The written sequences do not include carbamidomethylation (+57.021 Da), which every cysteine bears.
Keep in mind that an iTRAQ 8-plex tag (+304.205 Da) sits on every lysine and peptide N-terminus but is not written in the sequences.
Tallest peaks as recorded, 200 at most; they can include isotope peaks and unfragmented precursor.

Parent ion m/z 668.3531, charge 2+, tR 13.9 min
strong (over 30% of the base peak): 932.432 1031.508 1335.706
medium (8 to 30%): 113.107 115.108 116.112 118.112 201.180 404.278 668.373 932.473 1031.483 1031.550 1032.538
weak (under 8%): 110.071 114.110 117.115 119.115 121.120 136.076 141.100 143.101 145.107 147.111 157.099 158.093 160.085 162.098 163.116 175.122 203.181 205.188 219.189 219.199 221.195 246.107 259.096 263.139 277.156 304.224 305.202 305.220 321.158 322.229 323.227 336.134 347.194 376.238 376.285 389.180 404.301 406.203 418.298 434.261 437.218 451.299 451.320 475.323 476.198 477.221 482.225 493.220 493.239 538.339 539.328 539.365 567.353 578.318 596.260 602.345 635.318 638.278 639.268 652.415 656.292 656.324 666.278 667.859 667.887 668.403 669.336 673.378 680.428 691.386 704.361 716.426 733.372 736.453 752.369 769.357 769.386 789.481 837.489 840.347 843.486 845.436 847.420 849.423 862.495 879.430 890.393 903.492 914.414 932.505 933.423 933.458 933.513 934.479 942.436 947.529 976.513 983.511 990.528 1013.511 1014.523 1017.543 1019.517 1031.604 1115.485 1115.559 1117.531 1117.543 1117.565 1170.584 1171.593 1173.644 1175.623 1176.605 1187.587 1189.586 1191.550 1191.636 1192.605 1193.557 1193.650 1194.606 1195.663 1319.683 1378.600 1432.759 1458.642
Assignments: reporter at 113.107; reporter at 114.110; reporter at 115.108; reporter at 116.112; reporter at 117.115; reporter at 118.112; reporter at 119.115; reporter at 121.120; immonium Y at 136.076; y1-17 at 158.093; y1 at 175.122; a1 at 376.285; y4-17 at 389.180; b1 at 404.278; y4 at 406.203; y5 at 493.239; b2 at 567.353; y6-18 at 638.278; y6-17 at 639.268; y6 at 656.292; b3 at 680.428; y7-17 at 752.369; y7 at 769.386; b4 at 843.486; y8 at 932.432; b6 at 1017.543
Leading candidate: VYIYSSGSR (confidence 0.99)
Modifications: only the fixed ones
Monoisotopic mass: 1334.7137 Da
Precursor error: -16.5 ppm
Matched intensity: 30%
Order not fixed by the main ion series: G7-S8

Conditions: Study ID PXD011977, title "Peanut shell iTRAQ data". The sample originates from Arachis hypogaea. The proteins had been digested by trypsin. Note that the instrument was TripleTOF 5600.